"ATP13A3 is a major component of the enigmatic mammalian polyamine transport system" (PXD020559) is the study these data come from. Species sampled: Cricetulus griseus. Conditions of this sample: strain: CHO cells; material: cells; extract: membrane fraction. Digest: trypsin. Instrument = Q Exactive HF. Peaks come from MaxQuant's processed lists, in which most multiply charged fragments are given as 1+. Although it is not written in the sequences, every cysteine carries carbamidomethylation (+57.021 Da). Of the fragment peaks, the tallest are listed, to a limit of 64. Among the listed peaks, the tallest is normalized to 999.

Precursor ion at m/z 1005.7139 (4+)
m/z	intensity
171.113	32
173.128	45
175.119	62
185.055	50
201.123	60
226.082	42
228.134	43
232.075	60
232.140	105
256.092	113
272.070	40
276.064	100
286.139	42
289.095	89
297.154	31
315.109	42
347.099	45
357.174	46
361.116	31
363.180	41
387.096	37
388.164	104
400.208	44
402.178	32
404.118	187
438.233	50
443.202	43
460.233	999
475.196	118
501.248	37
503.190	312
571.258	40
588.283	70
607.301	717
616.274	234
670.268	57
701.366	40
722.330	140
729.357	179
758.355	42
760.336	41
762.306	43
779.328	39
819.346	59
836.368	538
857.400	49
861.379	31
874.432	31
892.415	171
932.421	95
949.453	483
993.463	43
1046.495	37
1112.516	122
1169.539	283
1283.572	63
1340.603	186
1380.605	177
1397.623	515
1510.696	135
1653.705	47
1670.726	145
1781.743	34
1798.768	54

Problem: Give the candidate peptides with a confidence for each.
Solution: DCAGVILYTAECATQVALDGIQCLGGNGYINDFPMGR
Estimated probability: 0.99

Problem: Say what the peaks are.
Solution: 171.113 (internal-VA), 175.119 (y(1)), 228.134 (internal-QV), 232.075 (internal-CA), 232.140 (y(2)), 276.064 (b(2)), 286.139 (internal-LDG), 289.095 (internal-QC), 347.099 (b(3)), 357.174 (internal-ALDG), 361.116 (internal-AEC), 363.180 (y(3)), 388.164 (internal-CAGV), 402.178 (internal-IQC), 404.118 (b(4)), 443.202 (y(4)-NH3), 460.233 (y(4)), 475.196 (a(5)), 503.190 (b(5)), 588.283 (a(6)), 607.301 (y(5)), 616.274 (b(6)), 701.366 (a(7)), 722.330 (y(6)), 729.357 (b(7)), 819.346 (y(7)-NH3), 836.368 (y(7)), 892.415 (b(8)), 932.421 (y(8)-NH3), 949.453 (y(8)), 993.463 (b(9)), 1046.495 (b(10)-H2O), 1112.516 (y(9)), 1169.539 (y(10)), 1283.572 (y(11)), 1340.603 (y(12)), 1380.605 (y(13)-NH3), 1397.623 (y(13)), 1510.696 (y(14)), 1653.705 (b(15)), 1670.726 (y(15)), 1781.743 (y(16)-NH3), 1798.768 (y(16))

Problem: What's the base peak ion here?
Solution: m/z 460.233 is y(4): the last 4 residues (PMGR), charge 1+.

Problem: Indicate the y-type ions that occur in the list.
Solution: y1, y2, y3, y4, y5, y6, y7, y8, y9, y10, y11, y12, y13, y14, y15 and y16.